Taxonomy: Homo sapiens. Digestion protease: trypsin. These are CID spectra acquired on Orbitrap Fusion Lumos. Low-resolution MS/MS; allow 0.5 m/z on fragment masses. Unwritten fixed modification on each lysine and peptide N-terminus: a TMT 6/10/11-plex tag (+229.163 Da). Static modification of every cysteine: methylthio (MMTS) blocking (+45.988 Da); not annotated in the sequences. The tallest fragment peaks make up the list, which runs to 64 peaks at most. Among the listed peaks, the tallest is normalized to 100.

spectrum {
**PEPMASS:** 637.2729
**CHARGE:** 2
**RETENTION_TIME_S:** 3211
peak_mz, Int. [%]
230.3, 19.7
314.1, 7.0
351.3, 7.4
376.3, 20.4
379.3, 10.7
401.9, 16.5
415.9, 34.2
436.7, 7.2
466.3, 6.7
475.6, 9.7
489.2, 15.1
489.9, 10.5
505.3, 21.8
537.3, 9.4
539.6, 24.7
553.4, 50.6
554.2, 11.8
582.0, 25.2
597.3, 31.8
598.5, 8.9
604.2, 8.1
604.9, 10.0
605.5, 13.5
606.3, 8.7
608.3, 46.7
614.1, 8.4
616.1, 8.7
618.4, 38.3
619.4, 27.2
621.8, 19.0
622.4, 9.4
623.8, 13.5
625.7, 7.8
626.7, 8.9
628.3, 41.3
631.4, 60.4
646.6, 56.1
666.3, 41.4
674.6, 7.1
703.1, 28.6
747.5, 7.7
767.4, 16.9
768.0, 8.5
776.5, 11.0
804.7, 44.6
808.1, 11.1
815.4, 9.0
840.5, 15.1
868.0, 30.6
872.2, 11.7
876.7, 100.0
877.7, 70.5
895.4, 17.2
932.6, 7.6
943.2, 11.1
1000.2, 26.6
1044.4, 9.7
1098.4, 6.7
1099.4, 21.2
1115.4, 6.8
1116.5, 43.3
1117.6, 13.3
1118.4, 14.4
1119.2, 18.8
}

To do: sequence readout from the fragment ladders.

The uncharged mass of the precursor at m/z 637.2729 (2+) is 1272.531 Da.

y ions in order from the C-terminus, measured from water plus a proton (19.018):
y ion 608.3: +589.3 = a gap, left open
y ion 808.1: +199.8 = a gap that may be A + E, or L/I + S, or T + V (this step gives no order)
y ion 895.4: +87.3 = S
Step from the last y ion to MH+: 378.1 = C(+45.99) with the terminal +229.16

b series, reading in from the N-terminus, initial value a proton (1.007):
b1 379.3: +378.3 = C(+45.99) with the terminal +229.16
b2 466.3: +87.0 = S
b3 537.3: +71.0 = A
b4 666.3: +129.0 = E
b5 815.4: +149.1 = C(+45.99)
b6 872.2: +56.8 = G
b7 943.2: +71.0 = A
b8 1000.2: +57.0 = G
b9 1099.4: +99.2 = V
From the final b ion to the full peptide (MH+, water subtracted): 156.1 = R

Sequence matched: CSAECGAGVR (theoretical mass 1272.529 Da).

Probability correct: 0.99
Matched peaks:
- y5^2, 230.3
- y6, 608.3
- y8, 808.1
- y9, 895.4
- b1, 379.3
- b2, 466.3
- b3, 537.3
- b4, 666.3
- b5, 815.4
- b6, 872.2
- b7, 943.2
- b8, 1000.2
- b9, 1099.4
- y3-NH3, 314.1
- a1, 351.3
- precursor-H2O^2, 628.3